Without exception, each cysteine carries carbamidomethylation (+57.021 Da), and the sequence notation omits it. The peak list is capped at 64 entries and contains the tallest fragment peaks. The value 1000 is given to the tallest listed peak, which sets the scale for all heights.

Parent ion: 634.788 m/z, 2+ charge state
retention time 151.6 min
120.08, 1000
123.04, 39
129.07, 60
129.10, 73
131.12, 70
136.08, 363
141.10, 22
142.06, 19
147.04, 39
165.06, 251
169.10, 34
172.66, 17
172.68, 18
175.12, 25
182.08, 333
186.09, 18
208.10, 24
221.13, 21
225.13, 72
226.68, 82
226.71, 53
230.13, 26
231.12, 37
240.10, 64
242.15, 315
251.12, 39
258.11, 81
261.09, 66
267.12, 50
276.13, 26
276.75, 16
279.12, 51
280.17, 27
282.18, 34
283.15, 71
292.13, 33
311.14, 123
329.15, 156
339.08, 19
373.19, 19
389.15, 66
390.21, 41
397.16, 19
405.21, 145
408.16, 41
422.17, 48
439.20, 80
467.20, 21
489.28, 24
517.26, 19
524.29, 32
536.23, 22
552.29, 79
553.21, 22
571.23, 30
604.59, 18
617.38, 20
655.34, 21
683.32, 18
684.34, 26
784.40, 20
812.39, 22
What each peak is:
- y1, 182.08
- y2, 329.15
- b2, 242.15
- b3, 405.21
- b4, 552.29
- y2-18, 311.14
- y3-18, 439.20
- b2-17, 225.13
- FM-28 internal, 251.12
- ME internal, 261.09
- QF internal, 276.13
- FM internal, 279.12
- QY internal, 292.13
- MEQ internal, 389.15
- FME internal, 408.16
- YFME internal, 571.23
- immonium F, 120.08
- immonium Y, 136.08
Putative peptide: LQYFMEQFY
Conf.: 99%
Mods: none; Chemical formula: C62H81N11O16S; Bond coverage: 5 of 8; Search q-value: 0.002; Protein's organism: Homo sapiens; Neutral mass: 1267.561 Da; Peptide ends: one end was not made by the enzyme

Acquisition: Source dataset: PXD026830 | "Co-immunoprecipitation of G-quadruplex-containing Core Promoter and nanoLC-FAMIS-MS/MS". In terms of species, the sample is from Homo sapiens. Sample details: strain: HEK293T; material: nuclear extract; extract: pull-down with biotinylated G4-containing core promoter DNA; treatment: vehicle (DMSO). Cleaved with trypsin. Mass spectrometer: Orbitrap Exploris 480. Fragmentation method: HCD.